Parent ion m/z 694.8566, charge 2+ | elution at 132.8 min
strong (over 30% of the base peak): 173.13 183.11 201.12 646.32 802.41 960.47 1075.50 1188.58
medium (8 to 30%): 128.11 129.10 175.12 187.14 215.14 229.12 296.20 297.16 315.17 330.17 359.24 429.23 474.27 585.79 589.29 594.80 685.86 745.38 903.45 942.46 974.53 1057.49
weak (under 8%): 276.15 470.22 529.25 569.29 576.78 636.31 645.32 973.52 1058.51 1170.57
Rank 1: VTIDGTGVGDDALR
Match confidence: confident, 99%
Modifications: none
Calculated mass: 1387.6943 Da
Intensity explained: 91%
Backbone bonds with an ion: 12 of 13
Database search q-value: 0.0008
Neutral mass: 1387.699 Da
Termini: one end was not made by the enzyme
Fragment assignments: 173.13 is a2; 175.12 is y1; 183.11 is b2-H2O; 187.14 is int. TI-CO; 201.12 is b2; 215.14 is int. TI; 229.12 is int. ID; 296.20 is b3-H2O; 315.17 is int. GTGV; 330.17 is int. TID; 359.24 is y3; 429.23 is b4; 474.27 is y4; 529.25 is y11-H2O++; 569.29 is b6-H2O; 585.79 is y12-H2O++; 589.29 is y5; 594.80 is y12++; 636.31 is y13-H2O++; 645.32 is y13++; 646.32 is y6; 685.86 is parent-H2O++; 745.38 is y7; 802.41 is y8; 903.45 is y9; 942.46 is y10-H2O; 960.47 is y10; 1057.49 is y11-H2O; 1075.50 is y11; 1170.57 is y12-H2O; 1188.58 is y12

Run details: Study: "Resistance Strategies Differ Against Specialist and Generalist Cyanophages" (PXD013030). Digested with trypsin. Spectra were acquired by HCD fragmentation; the instrument was Q Exactive.